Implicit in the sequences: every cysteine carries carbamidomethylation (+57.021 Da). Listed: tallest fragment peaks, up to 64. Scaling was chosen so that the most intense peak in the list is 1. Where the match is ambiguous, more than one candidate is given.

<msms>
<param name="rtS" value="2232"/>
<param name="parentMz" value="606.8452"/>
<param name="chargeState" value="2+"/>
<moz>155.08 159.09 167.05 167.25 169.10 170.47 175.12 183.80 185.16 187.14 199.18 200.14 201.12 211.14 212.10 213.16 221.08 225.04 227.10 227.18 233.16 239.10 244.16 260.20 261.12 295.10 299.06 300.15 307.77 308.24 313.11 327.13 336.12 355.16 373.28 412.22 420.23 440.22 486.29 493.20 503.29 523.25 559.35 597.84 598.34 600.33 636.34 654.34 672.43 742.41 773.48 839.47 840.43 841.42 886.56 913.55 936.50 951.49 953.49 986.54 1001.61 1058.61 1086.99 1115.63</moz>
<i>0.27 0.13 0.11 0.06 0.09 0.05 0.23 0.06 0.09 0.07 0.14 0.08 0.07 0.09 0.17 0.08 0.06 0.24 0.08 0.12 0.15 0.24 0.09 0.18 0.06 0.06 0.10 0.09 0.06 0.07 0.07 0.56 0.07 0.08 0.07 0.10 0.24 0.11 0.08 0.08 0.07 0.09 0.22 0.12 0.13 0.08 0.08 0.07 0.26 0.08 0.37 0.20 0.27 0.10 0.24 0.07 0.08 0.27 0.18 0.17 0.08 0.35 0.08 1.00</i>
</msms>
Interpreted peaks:
260.20  y2
373.28  y3
559.35  y5
672.43  y6
773.48  y7
886.56  y8
1058.61  y10
1115.63  y11
155.08  b2
212.10  b3
327.13  b4
440.22  b5
654.34  b7
953.49  b10
523.25  b6-H2O
636.34  b7-H2O
412.22  a5
597.84  prec-H2O²⁺
598.34  prec-NH3²⁺
199.18  LL-CO internal
227.18  LL internal
Ranked matches:
  PGGDITLGELLK, probability 99%
Mods: none
Calculated monoisotopic mass: 1211.6762 Da
Precursor mass error: -0.3 ppm
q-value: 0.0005
Measured neutral mass: 1211.676 Da
Residues the ladder does not order: G8-E9, L11-K12

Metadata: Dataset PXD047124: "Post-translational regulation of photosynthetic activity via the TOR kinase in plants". The analysed material came from Nicotiana benthamiana. Agroinfiltrated leaves; biotin-labelled proteins enriched on streptavidin beads, or GFP-fusions immunoprecipitated with anti-GFP nanobody beads; on-bead or S-trap trypsin digestion; C18 nanoLC, Q Exactive Plus positive mode, top-10 DDA. Conditions of this sample: material: leaf; treatment: biotin labelling; time: 30 min; extract: streptavidin enrichment of biotinylated proteins. Digestion was done with trypsin. MS/MS fragmentation: HCD.